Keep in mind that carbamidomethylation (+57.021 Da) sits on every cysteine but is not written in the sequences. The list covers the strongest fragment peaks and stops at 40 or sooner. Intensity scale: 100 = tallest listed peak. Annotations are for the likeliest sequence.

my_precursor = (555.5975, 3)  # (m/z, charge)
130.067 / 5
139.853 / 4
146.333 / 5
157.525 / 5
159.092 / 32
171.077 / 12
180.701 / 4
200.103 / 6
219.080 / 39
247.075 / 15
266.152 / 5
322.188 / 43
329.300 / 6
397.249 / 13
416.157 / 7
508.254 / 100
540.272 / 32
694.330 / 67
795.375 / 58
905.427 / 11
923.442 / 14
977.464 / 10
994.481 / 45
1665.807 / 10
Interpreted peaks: {"322.188": "y2", "508.254": "y4", "694.330": "y5", "795.375": "y6", "923.442": "y7", "994.481": "y8", "540.272": "b5", "905.427": "y7-H2O", "977.464": "y8-NH3", "171.077": "a2", "200.103": "internal-AQ", "219.080": "internal-DM-CO", "247.075": "internal-DM", "159.092": "imm W"}
Peptide call: (pyro)-QSLLDMAQTWGEFR (confidence 0.99)
Mods: cyclisation to pyroglutamate on the N-terminus | Theoretical neutral mass: 1663.7664 Da | Precursor mass error: +2.5 ppm | Explained intensity: 88% | Order not fixed by the main ion series: Q1-D5, G11-E12, F13-R14

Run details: Sample species: Homo sapiens. Proteolysis: trypsin. Fragmentation was carried out by HCD.